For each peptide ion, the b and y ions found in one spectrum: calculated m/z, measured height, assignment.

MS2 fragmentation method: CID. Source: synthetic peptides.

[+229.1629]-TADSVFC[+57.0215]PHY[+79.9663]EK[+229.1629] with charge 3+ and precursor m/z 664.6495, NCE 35
331.218	40	b1+
376.276	210	y1+
402.255	30	b2+
443.207	739	y4++
491.733	999	y5++
505.318	330	y2+
517.282	470	b3+
571.749	330	y6++
604.314	120	b4+
622.800	250	b9++
645.283	260	y7++
694.817	30	y8++
703.382	430	b5+
738.333	539	y9++
744.315	250	b10++
748.348	500	y3+
795.847	30	y10++
808.836	130	b11++
831.365	40	y11++
850.451	549	b6+
885.407	160	y4+
982.460	470	y5+
1010.481	480	b7+
1142.490	20	y6+

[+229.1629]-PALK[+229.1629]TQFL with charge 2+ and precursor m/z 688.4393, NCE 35
398.260	170	b2+
434.805	260	b4++
485.328	180	b5++
489.813	20	y6++
508.277	20	y4+
511.344	170	b3+
549.358	889	b6++
622.892	999	b7++
865.534	230	y5+
868.602	100	b4+
969.650	40	b5+
978.619	150	y6+
1049.656	70	y7+
1097.708	20	b6+

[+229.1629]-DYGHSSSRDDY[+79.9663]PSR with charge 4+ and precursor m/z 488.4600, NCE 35
175.119	50	y1+
180.106	10	y3++
262.151	20	y2+
330.134	40	y7+++
345.197	609	b1+
351.674	260	b4++
359.204	140	y3+
373.851	70	b8+++
388.156	30	y9+++
395.190	160	b5++
412.193	210	b9+++
417.166	20	y10+++
438.706	60	b6++
450.535	110	b10+++
462.853	250	y11+++
494.698	30	y7++
508.260	50	b2+
536.214	619	y13+++
538.214	80	y8++
560.273	50	b8++
563.896	40	b12+++
565.282	430	b3+
581.730	320	y9++
592.907	60	b13+++
602.233	210	y4+
617.786	60	b9++
625.246	999	y10++
675.300	40	b10++
693.775	30	y11++
702.341	20	b4+
717.260	80	y5+
796.814	10	b11++
803.818	10	y13++
832.287	20	y6+

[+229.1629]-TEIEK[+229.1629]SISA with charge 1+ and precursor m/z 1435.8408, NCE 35
460.260	70	b2+
573.345	80	b3+
702.387	210	b4+
734.461	260	y5+
863.504	130	y6+
976.588	200	y7+
1059.645	889	b5+
1105.630	130	y8+
1146.677	999	b6+
1259.761	999	b7+
1346.793	689	b8+

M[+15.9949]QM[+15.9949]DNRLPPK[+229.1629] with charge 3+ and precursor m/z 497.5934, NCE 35
237.168	30	y2++
276.101	40	b2+
285.694	350	y3++
342.236	20	y4++
376.276	100	y1+
404.657	120	b6++
420.287	90	y5++
423.137	40	b3+
461.199	899	b7++
473.328	410	y2+
477.308	999	y6++
509.726	110	b8++
534.822	60	y7++
538.164	90	b4+
558.252	20	b9++
570.381	410	y3+
608.339	230	y8++
652.207	30	b5+
672.369	20	y9++
683.465	20	y4+
839.566	20	y5+
921.392	90	b7+

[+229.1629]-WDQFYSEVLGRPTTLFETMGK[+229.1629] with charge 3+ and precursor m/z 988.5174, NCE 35
376.276	122	y1+
397.718	31	y5++
416.250	71	b1+
433.297	143	y2+
531.276	571	b2+
564.338	112	y3+
578.318	10	y8++
659.335	173	b3+
665.385	306	y4+
677.368	31	y10++
755.418	71	y11++
783.929	112	y12++
794.428	153	y5+
806.403	581	b4+
840.471	122	y13++
854.438	71	b12++
890.005	459	y14++
904.962	41	b13++
941.496	265	y6+
954.527	71	y15++
955.486	92	b14++
969.467	153	b5+
998.043	41	y16++
1012.028	41	b15++
1054.580	92	y7+
1056.499	61	b6+
1079.574	214	y17++
1085.562	112	b16++
1150.083	143	b17++
1153.109	173	y18++
1155.628	71	y8+
1185.541	255	b7+
1200.607	112	b18++
1217.138	999	y19++
1256.676	71	y9+
1266.128	102	b19++
1274.651	408	y20++
1284.610	163	b8+
1294.638	51	b20++
1353.729	408	y10+
1397.694	102	b9+
1454.715	41	b10+
1566.851	31	y12+
1610.816	20	b11+

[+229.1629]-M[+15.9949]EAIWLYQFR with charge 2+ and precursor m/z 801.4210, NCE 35
456.740	999	y6++
726.393	100	y5+
876.449	50	b5+
912.473	50	y6+
989.533	50	b6+

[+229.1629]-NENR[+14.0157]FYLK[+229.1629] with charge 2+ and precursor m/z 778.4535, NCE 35
344.213	110	b1+
376.276	400	y1+
379.211	20	b4++
452.746	10	b5++
473.256	150	b2+
485.308	30	y5++
489.360	160	y2+
534.277	230	b6++
542.329	999	y6++
587.299	60	b3+
590.819	90	b7++
606.851	110	y7++
652.423	230	y3+
757.415	150	b4+
799.492	330	y4+
904.484	70	b5+
969.608	20	y5+
1067.547	70	b6+
1083.651	180	y6+
1180.631	270	b7+
1212.694	30	y7+

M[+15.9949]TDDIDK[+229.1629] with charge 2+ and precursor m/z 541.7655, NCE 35
249.090	120	b2+
360.210	10	y4++
364.117	50	b3+
376.276	300	y1+
468.248	30	y6++
479.144	220	b4+
491.303	999	y2+
592.228	360	b5+
604.387	200	y3+
707.255	100	b6+
719.414	140	y4+
834.441	190	y5+
935.488	10	y6+